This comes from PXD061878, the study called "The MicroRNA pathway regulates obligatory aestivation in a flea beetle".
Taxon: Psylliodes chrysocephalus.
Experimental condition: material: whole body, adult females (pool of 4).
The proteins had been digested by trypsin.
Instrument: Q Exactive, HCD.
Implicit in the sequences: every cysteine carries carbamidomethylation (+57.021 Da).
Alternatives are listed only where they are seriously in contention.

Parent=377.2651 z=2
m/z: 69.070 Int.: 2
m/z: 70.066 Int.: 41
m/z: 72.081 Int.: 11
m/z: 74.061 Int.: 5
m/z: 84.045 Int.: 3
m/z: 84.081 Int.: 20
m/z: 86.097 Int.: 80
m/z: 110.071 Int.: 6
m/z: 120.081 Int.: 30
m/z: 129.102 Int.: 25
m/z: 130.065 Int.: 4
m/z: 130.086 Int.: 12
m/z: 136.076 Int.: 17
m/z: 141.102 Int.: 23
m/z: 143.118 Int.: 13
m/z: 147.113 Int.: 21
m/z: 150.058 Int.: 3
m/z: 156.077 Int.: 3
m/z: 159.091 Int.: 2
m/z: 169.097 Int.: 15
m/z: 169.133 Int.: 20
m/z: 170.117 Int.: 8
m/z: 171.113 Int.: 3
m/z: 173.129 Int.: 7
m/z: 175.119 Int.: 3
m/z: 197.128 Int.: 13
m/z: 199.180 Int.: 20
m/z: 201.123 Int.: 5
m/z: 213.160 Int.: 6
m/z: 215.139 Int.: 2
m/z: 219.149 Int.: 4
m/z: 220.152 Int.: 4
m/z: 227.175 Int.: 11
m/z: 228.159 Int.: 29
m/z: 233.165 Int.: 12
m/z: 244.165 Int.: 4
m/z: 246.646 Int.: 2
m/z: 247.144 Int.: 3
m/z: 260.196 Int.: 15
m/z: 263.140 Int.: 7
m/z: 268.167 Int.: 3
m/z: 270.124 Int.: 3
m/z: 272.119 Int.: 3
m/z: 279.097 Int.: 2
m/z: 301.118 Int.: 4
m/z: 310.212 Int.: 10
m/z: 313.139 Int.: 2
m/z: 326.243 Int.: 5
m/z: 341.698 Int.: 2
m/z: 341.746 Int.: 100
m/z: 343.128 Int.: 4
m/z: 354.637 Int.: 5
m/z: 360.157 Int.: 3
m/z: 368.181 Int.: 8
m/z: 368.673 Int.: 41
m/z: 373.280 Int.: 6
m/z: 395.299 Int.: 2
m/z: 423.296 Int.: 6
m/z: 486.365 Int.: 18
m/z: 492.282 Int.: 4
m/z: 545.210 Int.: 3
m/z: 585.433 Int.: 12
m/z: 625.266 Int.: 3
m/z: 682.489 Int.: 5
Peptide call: APVLILK
How sure: 0.95
Modified residues: none | Calculated mass: 752.5160 Da | Precursor error: -0.5 ppm | Bonds covered: 6 of 6 | Stretches of unproven order: none
Fragment annotation:
* 70.066 = imm(P)
* 72.081 = imm(V)
* 84.081 = imm(K-17)
* 86.097 = imm(L/I)
* 129.102 = y1-18
* 130.086 = y1-17
* 141.102 = a2
* 147.113 = y1
* 169.097 = b2
* 169.133 = internal-PV-28
* 197.128 = internal-PV
* 199.180 = internal-LI-28
* 213.160 = internal-VL
* 227.175 = internal-LI
* 260.196 = y2
* 268.167 = b3
* 310.212 = internal-PVL
* 326.243 = internal-VLI
* 341.746 = y6^2+
* 373.280 = y3
* 423.296 = internal-PVLI
* 486.365 = y4
* 585.433 = y5
* 682.489 = y6